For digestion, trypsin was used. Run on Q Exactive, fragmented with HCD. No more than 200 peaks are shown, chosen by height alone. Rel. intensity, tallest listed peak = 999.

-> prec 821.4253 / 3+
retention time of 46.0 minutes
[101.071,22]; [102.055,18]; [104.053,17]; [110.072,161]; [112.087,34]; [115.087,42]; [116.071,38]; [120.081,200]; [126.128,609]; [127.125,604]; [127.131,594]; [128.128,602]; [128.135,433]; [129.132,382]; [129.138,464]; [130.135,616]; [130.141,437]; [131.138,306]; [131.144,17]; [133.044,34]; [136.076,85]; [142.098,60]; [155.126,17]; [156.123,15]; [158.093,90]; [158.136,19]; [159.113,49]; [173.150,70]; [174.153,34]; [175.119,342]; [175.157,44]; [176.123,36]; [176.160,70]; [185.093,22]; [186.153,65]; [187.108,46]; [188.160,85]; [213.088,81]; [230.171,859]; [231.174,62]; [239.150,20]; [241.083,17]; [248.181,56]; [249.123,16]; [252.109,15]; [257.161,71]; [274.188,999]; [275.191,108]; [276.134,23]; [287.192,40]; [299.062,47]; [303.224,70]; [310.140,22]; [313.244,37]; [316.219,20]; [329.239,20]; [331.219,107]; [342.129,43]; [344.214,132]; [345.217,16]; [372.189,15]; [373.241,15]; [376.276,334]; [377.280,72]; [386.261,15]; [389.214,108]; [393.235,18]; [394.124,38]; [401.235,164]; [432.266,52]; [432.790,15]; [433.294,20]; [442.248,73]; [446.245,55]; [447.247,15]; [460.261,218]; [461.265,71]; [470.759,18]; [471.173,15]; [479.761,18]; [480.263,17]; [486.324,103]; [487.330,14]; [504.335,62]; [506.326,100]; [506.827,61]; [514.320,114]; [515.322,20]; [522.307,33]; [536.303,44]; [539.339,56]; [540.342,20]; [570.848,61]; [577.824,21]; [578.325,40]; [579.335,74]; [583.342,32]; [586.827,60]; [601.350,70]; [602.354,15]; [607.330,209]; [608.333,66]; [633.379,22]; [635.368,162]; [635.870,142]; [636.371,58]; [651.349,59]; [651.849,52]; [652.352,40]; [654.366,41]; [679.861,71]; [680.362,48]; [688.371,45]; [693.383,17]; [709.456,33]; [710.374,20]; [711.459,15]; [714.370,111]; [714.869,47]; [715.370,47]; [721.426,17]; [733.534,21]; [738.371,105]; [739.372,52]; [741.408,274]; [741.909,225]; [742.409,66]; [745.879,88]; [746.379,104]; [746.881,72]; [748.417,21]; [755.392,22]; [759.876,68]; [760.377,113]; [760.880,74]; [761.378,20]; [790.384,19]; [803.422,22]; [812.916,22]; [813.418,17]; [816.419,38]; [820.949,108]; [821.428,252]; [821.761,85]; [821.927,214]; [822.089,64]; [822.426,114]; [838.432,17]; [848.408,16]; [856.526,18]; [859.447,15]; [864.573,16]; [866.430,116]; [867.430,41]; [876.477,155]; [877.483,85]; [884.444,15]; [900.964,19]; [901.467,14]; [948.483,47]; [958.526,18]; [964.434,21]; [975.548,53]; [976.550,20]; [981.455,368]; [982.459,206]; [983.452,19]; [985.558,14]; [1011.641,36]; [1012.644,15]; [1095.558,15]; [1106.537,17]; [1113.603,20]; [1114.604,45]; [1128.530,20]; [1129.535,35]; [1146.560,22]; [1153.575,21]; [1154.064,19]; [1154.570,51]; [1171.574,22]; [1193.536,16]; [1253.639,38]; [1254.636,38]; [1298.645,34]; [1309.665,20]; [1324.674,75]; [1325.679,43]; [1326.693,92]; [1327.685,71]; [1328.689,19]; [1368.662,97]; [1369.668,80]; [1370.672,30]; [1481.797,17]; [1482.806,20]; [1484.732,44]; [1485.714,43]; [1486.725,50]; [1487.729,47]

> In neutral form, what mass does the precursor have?
2461.254 Da; that is (m/z − 1.00728) times 3.

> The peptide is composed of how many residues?
A total of 14 residues.

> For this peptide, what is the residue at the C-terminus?
Lysine (K).

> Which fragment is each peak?
* 230.171 = tag ion
* 130.135 = reporter
* 126.128 = reporter
* 127.125 = reporter
* 128.128 = reporter
* 127.131 = reporter
* 129.138 = reporter
* 130.141 = reporter
* 128.135 = reporter
* 129.132 = reporter
* 981.455 = b6
* 376.276 = y1
* 131.138 = reporter
* 741.408 = y8++
* 821.428 = prec+++
* 741.909 = y8++ isotope
* 460.261 = b2
* 607.330 = b3
* 982.459 = b6 isotope
* 120.081 = imm(F)
* 635.368 = y6++
* 635.870 = y6++ isotope
* 866.430 = b5
* 822.426 = prec+++ 3rd isotope
* 331.219 = b1
* 738.371 = b4
* 506.326 = y4++
* 821.761 = prec+++ isotope
* 579.335 = a3
* 442.248 = b2-H2O
* 377.280 = y1 isotope
* 461.265 = b2 isotope
* 303.224 = a1
* 608.333 = b3 isotope
* 742.409 = y8++ 2nd isotope
* 822.089 = prec+++ 2nd isotope
* 231.174 = tag ion isotope
* 570.848 = y5++
* 506.827 = y4++ isotope
* 636.371 = internal-FMK(tmt)
* 432.266 = a2
* 739.372 = b4 isotope
* 342.129 = internal-PDE
* 867.430 = b5 isotope
* 1011.641 = y4
* 101.071 = imm(Q)
* 733.534 = y2
* 964.434 = b6-NH3
* 1482.806 = y8 isotope
* 710.374 = a4
* 102.055 = imm(E)
* 104.053 = imm(M)
* 1481.797 = y8
* 131.144 = reporter
* 838.432 = a5
* 864.573 = y3
* 1193.536 = b8
* 1012.644 = y4 isotope
* 471.173 = internal-PDEE
* 432.790 = y3++

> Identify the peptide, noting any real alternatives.
(tmt)-TEFMQDPDEEFMK(tmt)K(tmt)
Confidence in the match: secure, 99%
Runners-up: none found